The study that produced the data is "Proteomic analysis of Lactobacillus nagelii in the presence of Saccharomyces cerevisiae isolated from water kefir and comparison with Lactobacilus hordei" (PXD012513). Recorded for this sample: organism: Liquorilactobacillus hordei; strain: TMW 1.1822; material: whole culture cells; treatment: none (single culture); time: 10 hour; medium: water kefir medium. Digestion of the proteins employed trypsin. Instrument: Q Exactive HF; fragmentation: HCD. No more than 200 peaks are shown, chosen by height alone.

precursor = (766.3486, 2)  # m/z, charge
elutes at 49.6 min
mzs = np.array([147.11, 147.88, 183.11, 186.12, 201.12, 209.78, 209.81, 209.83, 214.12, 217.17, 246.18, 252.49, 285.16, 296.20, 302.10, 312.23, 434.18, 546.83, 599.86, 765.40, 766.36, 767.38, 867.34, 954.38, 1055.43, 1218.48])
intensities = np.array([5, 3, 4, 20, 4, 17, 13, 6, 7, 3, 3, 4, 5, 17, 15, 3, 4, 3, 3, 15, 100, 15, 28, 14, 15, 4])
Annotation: 867.34: y7, 434.18: y7++, 954.38: y8, 1055.43: y9, 1218.48: y10, 201.12: b2, 183.11: b2-H2O, 296.20: b3-H2O
Possible identities:
1) VTLYTSPSC(cam)TSC(cam)R (90%)
Mods: carbamidomethylation on C9 and carbamidomethylation on C12 | Chemical formula: C62H102N18O23S2 | Calculated mass: 1530.6807 Da | Precursor mass error: +1.3 ppm | Explained intensity: 27% | Bonds covered: 5 of 12 | Observed mass: 1530.683 Da | Stretches of unproven order: V1-T2, P7-R13